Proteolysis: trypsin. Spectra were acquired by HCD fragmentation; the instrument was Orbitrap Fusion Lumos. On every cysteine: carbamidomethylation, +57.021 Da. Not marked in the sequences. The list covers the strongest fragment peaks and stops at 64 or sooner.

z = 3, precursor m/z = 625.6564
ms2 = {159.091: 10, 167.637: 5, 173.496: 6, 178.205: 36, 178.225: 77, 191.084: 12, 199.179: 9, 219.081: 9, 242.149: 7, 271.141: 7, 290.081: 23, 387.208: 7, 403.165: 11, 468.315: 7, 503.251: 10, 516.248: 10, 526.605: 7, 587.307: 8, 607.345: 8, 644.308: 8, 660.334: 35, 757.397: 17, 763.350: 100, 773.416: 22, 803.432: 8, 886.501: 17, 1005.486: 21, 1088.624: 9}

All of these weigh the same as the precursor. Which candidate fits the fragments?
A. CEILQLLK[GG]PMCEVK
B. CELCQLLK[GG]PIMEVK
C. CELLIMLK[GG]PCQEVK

CEILQLLK[GG]PMCEVK, option A. Matched b and y ions stand at 8 for A, 2 for B and 3 for C.

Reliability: firm
Interpreted peaks: 763.35 is y6; 290.08 is b2; 1005.49 is y7; 757.40 is b6; 403.17 is b3; 503.25 is y7++; 516.25 is b4; 644.31 is b5